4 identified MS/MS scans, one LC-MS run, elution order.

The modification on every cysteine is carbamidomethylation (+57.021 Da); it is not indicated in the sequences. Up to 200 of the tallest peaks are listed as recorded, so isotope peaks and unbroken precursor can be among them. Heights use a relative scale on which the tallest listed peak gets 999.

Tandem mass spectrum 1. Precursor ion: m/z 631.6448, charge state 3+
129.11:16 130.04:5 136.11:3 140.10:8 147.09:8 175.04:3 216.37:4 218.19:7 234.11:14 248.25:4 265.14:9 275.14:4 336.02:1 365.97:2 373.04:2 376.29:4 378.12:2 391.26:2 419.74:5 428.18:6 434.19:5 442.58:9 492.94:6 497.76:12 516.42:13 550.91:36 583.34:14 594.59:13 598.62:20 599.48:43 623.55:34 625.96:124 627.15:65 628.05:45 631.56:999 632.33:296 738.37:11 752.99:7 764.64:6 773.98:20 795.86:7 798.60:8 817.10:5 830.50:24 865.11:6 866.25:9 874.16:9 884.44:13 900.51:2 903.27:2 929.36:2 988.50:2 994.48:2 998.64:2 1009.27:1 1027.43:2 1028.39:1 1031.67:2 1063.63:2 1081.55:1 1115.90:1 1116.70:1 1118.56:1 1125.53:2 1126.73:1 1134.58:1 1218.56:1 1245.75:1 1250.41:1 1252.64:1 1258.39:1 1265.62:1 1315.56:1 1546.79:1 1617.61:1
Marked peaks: 147.09 (y1), 234.11 (y2), 550.91 (y14+++), 866.25 (b8), 434.19 (b8++), 994.48 (b9), 497.76 (b9++), 1218.56 (b11), 738.37 (b13++), 773.98 (b14++), 516.42 (b14+++), 830.50 (b15++), 865.11 (b16-H2O++), 625.96 (prec-H2O+++)
Plausible peptides: {"AGDLRSEHQSHQEAISK": "high, 90%"}

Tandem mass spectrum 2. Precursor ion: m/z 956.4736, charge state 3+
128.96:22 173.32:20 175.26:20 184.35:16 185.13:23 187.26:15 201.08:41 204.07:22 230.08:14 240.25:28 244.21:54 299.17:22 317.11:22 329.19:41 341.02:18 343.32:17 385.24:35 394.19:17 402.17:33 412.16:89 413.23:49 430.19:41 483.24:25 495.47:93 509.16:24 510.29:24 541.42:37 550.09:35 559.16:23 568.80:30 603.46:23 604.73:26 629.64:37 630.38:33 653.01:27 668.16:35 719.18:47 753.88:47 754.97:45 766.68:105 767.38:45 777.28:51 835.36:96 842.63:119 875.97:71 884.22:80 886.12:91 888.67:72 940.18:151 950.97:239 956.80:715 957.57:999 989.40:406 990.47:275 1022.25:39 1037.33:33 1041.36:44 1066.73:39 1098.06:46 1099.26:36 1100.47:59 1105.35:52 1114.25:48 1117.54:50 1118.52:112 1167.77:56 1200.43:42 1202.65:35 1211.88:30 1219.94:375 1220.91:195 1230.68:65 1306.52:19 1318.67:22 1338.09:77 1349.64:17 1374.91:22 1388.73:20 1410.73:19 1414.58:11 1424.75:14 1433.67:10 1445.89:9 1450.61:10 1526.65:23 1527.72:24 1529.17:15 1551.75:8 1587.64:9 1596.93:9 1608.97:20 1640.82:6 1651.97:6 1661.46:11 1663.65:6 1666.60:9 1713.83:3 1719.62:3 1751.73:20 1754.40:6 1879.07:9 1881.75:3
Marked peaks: 244.21 (y2), 603.46 (y6), 777.28 (y8), 989.40 (y10), 495.47 (y10++), 1117.54 (y11), 559.16 (y11++), 1230.68 (y12), 1388.73 (y14), 842.63 (y17++), 886.12 (y18++), 1114.25 (y23++), 1219.94 (y25++), 201.08 (b2), 329.19 (b4), 430.19 (b5), 875.97 (b19++), 1879.07 (b20), 940.18 (b20++), 1100.47 (y11-NH3), 240.25 (b3-H2O), 412.16 (b5-H2O), 509.16 (b6-H2O), 402.17 (a5), 884.22 (y28-NH3+++ or y28-H2O+++), 990.47 (y10 isotope)
Plausible peptides: {"LSGATPNGEAAKSPPTASLQPDSSGSSQPK": "high, 90%"}

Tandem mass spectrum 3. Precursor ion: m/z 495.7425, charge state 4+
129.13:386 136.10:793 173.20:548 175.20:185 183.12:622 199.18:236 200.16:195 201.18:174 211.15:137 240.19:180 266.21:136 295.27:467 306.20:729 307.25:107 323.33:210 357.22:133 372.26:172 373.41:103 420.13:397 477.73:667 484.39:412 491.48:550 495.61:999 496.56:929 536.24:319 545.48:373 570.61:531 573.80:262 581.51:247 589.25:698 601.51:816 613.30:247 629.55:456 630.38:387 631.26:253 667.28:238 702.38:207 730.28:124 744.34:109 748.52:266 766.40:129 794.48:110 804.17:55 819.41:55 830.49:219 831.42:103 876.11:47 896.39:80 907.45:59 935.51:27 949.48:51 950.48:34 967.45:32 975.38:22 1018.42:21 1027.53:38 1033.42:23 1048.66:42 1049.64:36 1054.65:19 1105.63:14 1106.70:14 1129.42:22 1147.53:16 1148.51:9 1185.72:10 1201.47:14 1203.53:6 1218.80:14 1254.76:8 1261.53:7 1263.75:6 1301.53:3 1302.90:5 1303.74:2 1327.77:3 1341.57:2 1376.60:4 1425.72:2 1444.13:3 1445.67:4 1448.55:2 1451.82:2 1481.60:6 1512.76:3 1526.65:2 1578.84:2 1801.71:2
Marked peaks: 175.20 (y1), 306.20 (y2), 589.25 (y5), 295.27 (y5++), 702.38 (y6), 830.49 (y7), 967.45 (y8), 484.39 (y8++), 323.33 (y8+++), 372.26 (y9+++), 601.51 (y10++), 667.28 (y11++), 748.52 (y12++), 357.22 (b3), 949.48 (y8-H2O), 211.15 (b2-NH3 or y3++), 491.48 (prec-H2O++++), 136.10 (immonium Y), 831.42 (y7 isotope)
Plausible peptides: {"QVEQYMSFHKLPADMR": "very high, 99%"}

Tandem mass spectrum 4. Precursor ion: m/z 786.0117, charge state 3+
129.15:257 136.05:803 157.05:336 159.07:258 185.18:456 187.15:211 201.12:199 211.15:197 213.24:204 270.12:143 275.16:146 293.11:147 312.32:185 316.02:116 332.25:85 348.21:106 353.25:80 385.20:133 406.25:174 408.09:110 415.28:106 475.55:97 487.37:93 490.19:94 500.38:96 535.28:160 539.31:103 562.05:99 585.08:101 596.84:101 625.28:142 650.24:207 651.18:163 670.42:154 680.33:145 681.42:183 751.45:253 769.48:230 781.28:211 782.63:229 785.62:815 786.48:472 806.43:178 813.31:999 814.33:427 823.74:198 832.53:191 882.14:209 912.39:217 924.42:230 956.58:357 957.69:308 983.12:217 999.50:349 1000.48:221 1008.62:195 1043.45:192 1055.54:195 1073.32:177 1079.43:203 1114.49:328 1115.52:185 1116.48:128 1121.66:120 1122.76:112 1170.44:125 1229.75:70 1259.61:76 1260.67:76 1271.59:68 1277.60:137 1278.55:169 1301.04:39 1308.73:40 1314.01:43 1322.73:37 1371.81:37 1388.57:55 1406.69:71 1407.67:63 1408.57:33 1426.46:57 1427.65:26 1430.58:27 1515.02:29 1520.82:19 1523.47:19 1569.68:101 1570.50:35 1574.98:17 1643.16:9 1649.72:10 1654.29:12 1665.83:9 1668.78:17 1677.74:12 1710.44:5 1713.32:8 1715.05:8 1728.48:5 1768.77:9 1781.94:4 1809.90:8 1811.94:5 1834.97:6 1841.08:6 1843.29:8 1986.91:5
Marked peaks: 275.16 (y2), 406.25 (y3), 535.28 (y4), 650.24 (y5), 813.31 (y6), 912.39 (y7), 999.50 (y8), 1114.49 (y9), 1277.60 (y10), 1406.69 (y11), 1569.68 (y12), 1668.78 (y13), 185.18 (b2), 385.20 (b4), 1079.43 (b10), 1259.61 (y10-H2O), 1388.57 (y11-H2O), 1426.46 (b13-H2O), 157.05 (a2), 500.38 (y8++ or b5), 670.42 (b12-H2O++ or b7-H2O), 136.05 (immonium Y), 814.33 (y6 isotope), 1000.48 (y8 isotope), 1115.52 (y9 isotope), 1260.67 (y10-H2O isotope), 1407.67 (y11 isotope), 1427.65 (b13-H2O isotope), 1570.50 (y12 isotope)
Plausible peptides: {"ALAEDSTVYEYDSVYDEMQK": "very high, 99%"}

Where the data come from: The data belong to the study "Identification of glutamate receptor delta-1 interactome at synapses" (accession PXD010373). The analysed material came from Mus musculus. Proteins were digested with trypsin. MS/MS on Orbitrap Fusion Lumos, fragmentation by HCD. Low-resolution MS/MS; allow 0.5 m/z on fragment masses.